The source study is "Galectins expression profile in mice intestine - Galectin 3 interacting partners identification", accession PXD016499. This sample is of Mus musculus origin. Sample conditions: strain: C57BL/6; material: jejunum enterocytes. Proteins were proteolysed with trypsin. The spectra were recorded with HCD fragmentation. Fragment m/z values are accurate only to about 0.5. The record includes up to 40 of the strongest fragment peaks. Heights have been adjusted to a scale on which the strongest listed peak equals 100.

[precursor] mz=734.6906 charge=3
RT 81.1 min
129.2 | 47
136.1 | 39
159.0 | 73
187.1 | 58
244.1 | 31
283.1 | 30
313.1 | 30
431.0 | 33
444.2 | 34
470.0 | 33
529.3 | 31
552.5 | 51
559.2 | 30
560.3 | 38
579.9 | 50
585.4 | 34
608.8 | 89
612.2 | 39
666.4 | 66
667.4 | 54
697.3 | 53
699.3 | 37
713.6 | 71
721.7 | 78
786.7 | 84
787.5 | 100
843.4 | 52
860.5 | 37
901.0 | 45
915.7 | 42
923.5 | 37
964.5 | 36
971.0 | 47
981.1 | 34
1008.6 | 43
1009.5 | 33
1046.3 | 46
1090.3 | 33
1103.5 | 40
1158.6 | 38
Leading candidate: ADGGTDLLQDLGWYHGNLTR - 99%
Mods: none
Mass error: -0.1 ppm
Matched intensity: 42%
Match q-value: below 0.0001
From protein: Dual adapter for phosphotyrosine and 3-phosphotyrosine and 3-phosphoinositide (Dapp1, Q9QXT1)
Protein's organism: Mus musculus
Observed mass: 2201.050 Da
Order not fixed by the main ion series: A1-D2, G4-T5, L8-Q9, G16-R20
Ion assignments: immonium Y at 136.1 | immonium W at 159.0 | b(2) at 187.1 | b(3) at 244.1 | y(5) at 560.3 | y(10)++ at 608.8 | y(11)++ at 666.4 | y(6) at 697.3 | y(13)++ at 786.7 | y(14)++ at 843.4 | y(7) at 860.5 | y(15)++ at 901.0 | y(18)++ at 1008.6 | y(8) at 1046.3 | y(9) at 1103.5